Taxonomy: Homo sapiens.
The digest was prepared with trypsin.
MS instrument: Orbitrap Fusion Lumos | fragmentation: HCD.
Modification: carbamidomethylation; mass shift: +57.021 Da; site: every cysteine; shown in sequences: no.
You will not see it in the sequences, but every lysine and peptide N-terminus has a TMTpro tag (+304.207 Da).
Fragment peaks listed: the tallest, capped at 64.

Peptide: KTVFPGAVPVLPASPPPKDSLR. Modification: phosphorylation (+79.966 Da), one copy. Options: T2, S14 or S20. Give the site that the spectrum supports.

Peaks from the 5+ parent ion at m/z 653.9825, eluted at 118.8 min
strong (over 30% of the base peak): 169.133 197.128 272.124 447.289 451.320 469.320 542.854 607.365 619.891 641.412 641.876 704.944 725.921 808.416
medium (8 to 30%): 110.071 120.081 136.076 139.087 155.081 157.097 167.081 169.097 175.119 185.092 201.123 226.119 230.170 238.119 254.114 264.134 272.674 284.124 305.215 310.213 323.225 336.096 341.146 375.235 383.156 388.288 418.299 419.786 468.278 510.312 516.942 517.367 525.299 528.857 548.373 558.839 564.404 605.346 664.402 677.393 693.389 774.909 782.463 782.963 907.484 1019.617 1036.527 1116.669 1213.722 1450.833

There is a fit between y3 at 375.235, y7++ at 558.839 and y8++ at 607.365 and S14, and none between y3 at 375.235, y7++ at 558.839 and y8++ at 607.365 and S20. It is S14, and not T2, that fits b4++ at 542.854, b6++ at 619.891 and b8++ at 704.944. Answer: S14 (KTVFPGAVPVLPAS[+79.9663]PPPKDSLR).

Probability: 0.99
Fragment ions:
120.081 → imm(F)
155.081 → internal PG
169.097 → internal PA
169.133 → internal VP-CO
175.119 → y1
197.128 → internal VP
201.123 → internal TV
226.119 → internal PGA
305.215 → cleaved tag
310.213 → internal PVL
336.096 → internal PAS[+79.9663]
375.235 → y3
419.786 → b2++
469.320 → b3++
510.312 → y6++
516.942 → y11+++
542.854 → b4++
558.839 → y7++
607.365 → y8++
619.891 → b6++
641.876 → y9-H3PO4++
677.393 → y10-H3PO4++
704.944 → b8++
725.921 → y11-H3PO4++
774.909 → y11++
782.463 → y12-H3PO4++
782.963 → y12-H3PO4++ 13C
1019.617 → y6
1116.669 → y7
1213.722 → y8
1450.833 → y11-H3PO4